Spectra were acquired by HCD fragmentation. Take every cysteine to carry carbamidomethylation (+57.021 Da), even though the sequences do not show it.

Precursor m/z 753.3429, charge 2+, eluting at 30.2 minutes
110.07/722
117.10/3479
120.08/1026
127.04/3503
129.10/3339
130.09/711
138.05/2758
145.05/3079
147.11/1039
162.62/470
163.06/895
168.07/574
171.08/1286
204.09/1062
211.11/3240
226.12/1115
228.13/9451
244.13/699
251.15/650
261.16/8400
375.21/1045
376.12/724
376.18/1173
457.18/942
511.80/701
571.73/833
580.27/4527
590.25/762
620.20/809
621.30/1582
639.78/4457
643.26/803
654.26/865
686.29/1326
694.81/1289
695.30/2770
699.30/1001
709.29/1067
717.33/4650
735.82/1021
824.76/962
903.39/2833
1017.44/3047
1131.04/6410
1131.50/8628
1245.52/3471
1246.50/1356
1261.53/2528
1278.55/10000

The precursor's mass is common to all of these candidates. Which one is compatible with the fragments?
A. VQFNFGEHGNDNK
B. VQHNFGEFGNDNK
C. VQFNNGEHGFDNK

C fits best.

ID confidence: confident
Assignments: 110.07: imm. H | 120.08: imm. F | 129.10: y1-H2O | 130.09: y1-NH3 | 147.11: y1 | 211.11: b2-NH3 | 228.13: b2 | 244.13: y2-NH3 | 261.16: y2 | 375.21: b3 | 376.18: y3 | 457.18: internal-HGFD | 580.27: y5 | 639.78: y11(2+) | 694.81: y12-H2O(2+) | 695.30: y12-NH3(2+) | 717.33: y6 | 903.39: y8 | 1017.44: y9 | 1245.52: b11 | 1261.53: y11-NH3 | 1278.55: y11